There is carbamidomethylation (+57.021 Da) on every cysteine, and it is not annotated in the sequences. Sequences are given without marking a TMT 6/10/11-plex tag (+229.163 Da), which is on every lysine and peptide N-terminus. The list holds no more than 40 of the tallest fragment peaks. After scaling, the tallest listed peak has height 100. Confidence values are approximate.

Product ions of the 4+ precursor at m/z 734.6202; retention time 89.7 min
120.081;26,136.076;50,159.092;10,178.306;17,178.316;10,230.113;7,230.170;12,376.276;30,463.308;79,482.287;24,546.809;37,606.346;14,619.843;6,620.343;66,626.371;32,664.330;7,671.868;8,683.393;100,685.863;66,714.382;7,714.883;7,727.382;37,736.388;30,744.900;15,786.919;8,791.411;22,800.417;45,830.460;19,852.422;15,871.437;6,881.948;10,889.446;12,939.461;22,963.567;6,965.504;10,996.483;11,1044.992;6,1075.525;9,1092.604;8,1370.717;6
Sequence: KFNDEFMTQYDNNFGYSK
Conf.: 99%
Modified residues: only the fixed ones | Elemental formula: C125[13C]12H198N27[15N]3O39S | Calculated mass: 2934.4467 Da | Error: +1.7 ppm | Cleavages seen: 14 of 17 | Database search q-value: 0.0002 | Source protein: Glutamate--glyoxylate aminotransferase 1 (GGAT1, Q9LR30) | Residues: 463-480 | Organism: Arabidopsis thaliana
Fragment ions:
mz,ion
120.081,Imm-F
136.076,Imm-Y
230.113,int TQ
230.170,cleaved tag
376.276,y1
463.308,y2
482.287,b4 2+
546.809,b5 2+
620.343,b6 2+
626.371,y3
683.393,y4
685.863,b7 2+
727.382,b8-H2O 2+
736.388,b8 2+
791.411,b9-H2O 2+
800.417,b9 2+
830.460,y5
881.948,b10 2+
939.461,b11 2+
963.567,b4
996.483,b12 2+
1044.992,b13-NH3 2+
1092.604,b5
1370.717,b7
Likely interfering peptide: TENLDSWYLGQETYVR, 3+, precursor 735.04. Ions: y7 852.422, b6 889.446, y8 965.504, b7 1075.525

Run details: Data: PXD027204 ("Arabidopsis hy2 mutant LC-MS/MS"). This one is from Arabidopsis thaliana. Recorded for this sample: strain: Col-4; material: seedlings; genotype: wild type; medium: half-strength Murashige and Skoog, 1% sucrose, agar; fraction: 5. Protease for the digest: trypsin. How were the spectra acquired? On Orbitrap Fusion Lumos, using HCD.